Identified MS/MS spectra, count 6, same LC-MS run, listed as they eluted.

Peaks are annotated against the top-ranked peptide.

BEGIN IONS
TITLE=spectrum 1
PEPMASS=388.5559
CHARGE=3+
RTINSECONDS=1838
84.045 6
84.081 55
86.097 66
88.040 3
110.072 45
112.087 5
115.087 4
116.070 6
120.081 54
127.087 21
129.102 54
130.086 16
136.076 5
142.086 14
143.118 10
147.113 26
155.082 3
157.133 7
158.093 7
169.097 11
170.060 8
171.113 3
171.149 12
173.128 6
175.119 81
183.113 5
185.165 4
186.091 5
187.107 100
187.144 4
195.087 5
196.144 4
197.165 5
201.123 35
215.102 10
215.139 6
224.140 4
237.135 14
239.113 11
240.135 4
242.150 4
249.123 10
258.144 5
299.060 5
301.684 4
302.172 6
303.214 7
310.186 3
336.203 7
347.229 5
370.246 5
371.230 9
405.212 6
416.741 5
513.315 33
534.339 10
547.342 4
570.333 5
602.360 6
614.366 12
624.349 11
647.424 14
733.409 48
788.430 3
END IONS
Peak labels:
- immonium Q-NH3, 84.045
- immonium L/I, 86.097
- a1, 88.040
- immonium H, 110.072
- immonium R-NH3, 112.087
- y1-NH3, 158.093
- y1, 175.119
- a2, 187.107
- b2, 215.102
- int. VH, 237.135
- int. HT, 239.113
- int. LQ, 242.150
- int. VVH, 336.203
- y7-H2O(2+), 416.741
- y4, 513.315
- y5, 614.366
- y6-H2O, 733.409
Assignment: DVVVHTPLQR - 0.90
Cleavages seen: 4 of 9
Protein: L-threonine dehydratase (ilvA, A0A0B6AKK9)

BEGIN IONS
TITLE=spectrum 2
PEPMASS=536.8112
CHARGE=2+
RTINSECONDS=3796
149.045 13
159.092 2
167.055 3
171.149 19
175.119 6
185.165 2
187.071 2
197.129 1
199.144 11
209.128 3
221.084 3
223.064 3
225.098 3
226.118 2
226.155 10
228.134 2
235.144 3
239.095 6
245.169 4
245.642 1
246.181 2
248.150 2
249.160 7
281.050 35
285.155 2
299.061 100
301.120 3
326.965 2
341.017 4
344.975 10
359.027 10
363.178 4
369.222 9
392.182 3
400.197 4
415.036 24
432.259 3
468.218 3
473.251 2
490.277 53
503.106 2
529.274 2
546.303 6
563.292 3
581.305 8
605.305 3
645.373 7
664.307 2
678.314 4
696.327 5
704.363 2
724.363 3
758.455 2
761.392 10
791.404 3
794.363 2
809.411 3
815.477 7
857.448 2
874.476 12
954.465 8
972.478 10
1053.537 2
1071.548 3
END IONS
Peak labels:
- a2, 171.149
- y1, 175.119
- b2, 199.144
- y4-NH3, 473.251
- y4, 490.277
- y5, 605.305
- y7, 761.392
- y8-NH3, 857.448
- y8, 874.476
Assignment: VVLGVDPAFR - 0.99
Cleavages seen: 5 of 9
Protein: S1 RNA binding domain protein (BG04_2510, A0A0B6AUT3)
Probable co-eluting peptide: GAEGLVNWVK, charge 2, m/z 536.79; its peaks: y2 246.181, y3 432.259, y4 546.303, y5 645.373, y6 758.455, y7 815.477

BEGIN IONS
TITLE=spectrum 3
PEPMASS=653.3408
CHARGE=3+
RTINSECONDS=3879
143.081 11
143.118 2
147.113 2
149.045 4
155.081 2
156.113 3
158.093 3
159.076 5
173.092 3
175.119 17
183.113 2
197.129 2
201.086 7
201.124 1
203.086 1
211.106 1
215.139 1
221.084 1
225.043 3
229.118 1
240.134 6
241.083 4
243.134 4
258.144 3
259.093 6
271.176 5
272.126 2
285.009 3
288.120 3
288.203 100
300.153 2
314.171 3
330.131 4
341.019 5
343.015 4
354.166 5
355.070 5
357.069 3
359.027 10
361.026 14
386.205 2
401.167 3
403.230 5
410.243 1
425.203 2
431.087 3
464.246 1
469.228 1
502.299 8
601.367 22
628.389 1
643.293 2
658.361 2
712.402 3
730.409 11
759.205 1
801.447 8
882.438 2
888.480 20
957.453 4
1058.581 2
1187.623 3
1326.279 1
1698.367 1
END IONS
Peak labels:
- b2, 143.081
- y1-NH3, 158.093
- int. SA, 159.076
- int. AE-CO, 173.092
- y1, 175.119
- int. IS-H2O, 183.113
- int. AE, 201.086
- int. IS, 201.124
- int. EV-H2O, 211.106
- int. EL-CO, 215.139
- int. EV, 229.118
- int. EK-H2O, 240.134
- int. EE-H2O, 241.083
- int. EL, 243.134
- int. EK, 258.144
- int. EE, 259.093
- y2-NH3, 271.176
- b3, 272.126
- int. SAE, 288.120
- y2, 288.203
- int. EGI, 300.153
- int. VVD, 314.171
- int. AEE, 330.131
- b4, 401.167
- y3, 403.230
- y4, 502.299
- y5, 601.367
- b6, 643.293
- y12(2+), 658.361
- y6-H2O, 712.402
- y6, 730.409
- y7, 801.447
- y8, 888.480
- b9, 957.453
- y10, 1058.581
- y11, 1187.623
Assignment: AAEELEKEGISAEVVDLR - 0.99
Cleavages seen: 15 of 17
Protein: Pyruvate dehydrogenase E1 component subunit beta (pdhB, A0A0B6ARG6)

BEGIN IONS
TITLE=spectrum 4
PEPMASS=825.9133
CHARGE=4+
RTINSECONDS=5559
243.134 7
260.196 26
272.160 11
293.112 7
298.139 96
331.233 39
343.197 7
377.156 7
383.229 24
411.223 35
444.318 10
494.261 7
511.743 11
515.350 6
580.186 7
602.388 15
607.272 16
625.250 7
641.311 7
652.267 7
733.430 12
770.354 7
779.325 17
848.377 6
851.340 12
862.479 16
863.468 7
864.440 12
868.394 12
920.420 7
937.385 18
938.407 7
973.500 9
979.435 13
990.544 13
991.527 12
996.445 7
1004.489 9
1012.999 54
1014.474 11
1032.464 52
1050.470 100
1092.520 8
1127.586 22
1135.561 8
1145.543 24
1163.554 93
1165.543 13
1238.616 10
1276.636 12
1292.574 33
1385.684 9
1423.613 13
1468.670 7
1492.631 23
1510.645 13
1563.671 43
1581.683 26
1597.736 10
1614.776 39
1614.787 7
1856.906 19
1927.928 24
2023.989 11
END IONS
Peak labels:
- int. EI, 243.134
- y2, 260.196
- int. TGL, 272.160
- int. YE, 293.112
- int. PAE, 298.139
- y3, 331.233
- int. SALA, 343.197
- int. IPAE, 411.223
- y4, 444.318
- y5, 515.350
- y6, 602.388
- b5, 607.272
- int. PAEITE, 641.311
- y7, 733.430
- b7, 779.325
- y8, 862.479
- y15(2+), 864.440
- b9, 937.385
- y9-NH3, 973.500
- y9, 990.544
- y18-NH3(2+), 1004.489
- y18(2+), 1012.999
- b28(3+), 1014.474
- b10-H2O, 1032.464
- b10, 1050.470
- y10, 1127.586
- a11, 1135.561
- b11-H2O, 1145.543
- b11, 1163.554
- y11-NH3, 1238.616
- b12, 1276.636
- y14-NH3, 1597.736
- y14, 1614.776
- y16, 1856.906
- y17, 1927.928
Assignment: AKYEDGDTGLIIPAEITEEQHQEMSALAIK - 0.99
Cleavages seen: 19 of 29
Protein: D-alanine--D-alanine ligase (ddl, A0A0B6ABZ2)

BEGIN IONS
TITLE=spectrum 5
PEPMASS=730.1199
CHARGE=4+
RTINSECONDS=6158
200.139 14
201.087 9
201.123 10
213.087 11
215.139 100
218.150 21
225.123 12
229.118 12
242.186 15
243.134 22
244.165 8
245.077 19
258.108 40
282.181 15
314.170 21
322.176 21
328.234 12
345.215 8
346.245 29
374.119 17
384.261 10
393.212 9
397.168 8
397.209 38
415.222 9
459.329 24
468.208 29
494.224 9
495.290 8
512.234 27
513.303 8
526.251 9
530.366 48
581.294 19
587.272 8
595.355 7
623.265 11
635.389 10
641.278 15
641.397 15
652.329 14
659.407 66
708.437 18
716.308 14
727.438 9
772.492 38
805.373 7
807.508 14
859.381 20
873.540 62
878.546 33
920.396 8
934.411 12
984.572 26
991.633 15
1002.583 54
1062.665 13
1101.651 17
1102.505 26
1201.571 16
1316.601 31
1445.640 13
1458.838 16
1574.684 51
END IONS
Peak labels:
- y2-H2O, 200.139
- int. EA, 201.087
- y2-NH3, 201.123
- a2, 215.139
- y2, 218.150
- b2-H2O, 225.123
- int. LD, 229.118
- int. LK, 242.186
- b2, 243.134
- int. DE, 245.077
- int. LPA, 282.181
- int. LEA, 314.170
- b3-H2O, 322.176
- y3-H2O, 328.234
- y3, 346.245
- int. DEE, 374.119
- int. ALKA, 384.261
- b4-H2O, 393.212
- int. PALD, 397.209
- y4, 459.329
- int. PALDD, 512.234
- y5, 530.366
- int. PALDDE, 641.278
- y6-H2O, 641.397
- y6, 659.407
- y7, 772.492
- y8, 873.540
- y9-H2O, 984.572
- y9, 1002.583
- y10, 1101.651
Assignment: ELPALDDEFAKDVDEEVETLEALKAK - 0.90
Cleavages seen: 10 of 25
Protein: Trigger factor (tig, A0A0B6AMQ8)

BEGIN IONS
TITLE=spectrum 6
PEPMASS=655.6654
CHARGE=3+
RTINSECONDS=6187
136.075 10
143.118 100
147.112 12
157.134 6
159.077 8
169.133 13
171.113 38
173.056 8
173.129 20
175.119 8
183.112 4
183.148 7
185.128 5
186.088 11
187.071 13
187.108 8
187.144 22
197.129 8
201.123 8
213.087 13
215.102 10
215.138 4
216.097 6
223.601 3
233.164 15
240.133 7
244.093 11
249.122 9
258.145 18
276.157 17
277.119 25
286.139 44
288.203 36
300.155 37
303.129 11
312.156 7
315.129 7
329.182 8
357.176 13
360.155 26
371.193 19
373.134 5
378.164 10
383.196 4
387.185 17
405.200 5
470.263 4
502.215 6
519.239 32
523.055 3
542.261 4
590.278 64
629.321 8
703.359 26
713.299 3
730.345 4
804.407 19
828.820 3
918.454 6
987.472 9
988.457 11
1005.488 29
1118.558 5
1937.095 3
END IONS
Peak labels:
- a2, 143.118
- y1, 147.112
- int. AL-CO, 157.134
- int. DA-CO, 159.077
- b2, 171.113
- int. IS-CO, 173.129
- int. IS-H2O, 183.112
- int. AL, 185.128
- int. AN, 186.088
- int. DA, 187.071
- int. VD-CO, 187.108
- int. TI-CO, 187.144
- int. TI-H2O, 197.129
- int. IS, 201.123
- int. VD, 215.102
- int. TI, 215.138
- int. NT, 216.097
- int. NE, 244.093
- int. FE-CO, 249.122
- a3, 258.145
- y2, 276.157
- int. FE, 277.119
- b3, 286.139
- int. DAL, 300.155
- int. SNT, 303.129
- int. ANE, 315.129
- a4, 329.182
- b4, 357.176
- int. FET-H2O, 360.155
- int. NEE, 373.134
- int. FET, 378.164
- y3-H2O, 387.185
- y3, 405.200
- b5, 470.263
- y4-NH3, 502.215
- y4, 519.239
- y5, 590.278
- y6, 703.359
- y7, 804.407
- y8, 918.454
- y9-H2O, 987.472
- y9-NH3, 988.457
- y9, 1005.488
- y10, 1118.558
Assignment: AVDALFETISNTLANEEK - 0.99
Cleavages seen: 14 of 17
Protein: DNA-binding protein (FDZ14_13155, A0A1I3A6N3)

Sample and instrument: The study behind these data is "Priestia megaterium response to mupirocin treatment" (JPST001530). Material from Priestia megaterium NBRC 15308 = ATCC 14581 was analysed. Recorded for this sample: strain: NBRC 15308 (ATCC 14581). Proteins were proteolysed with trypsin. The instrument used was Q Exactive.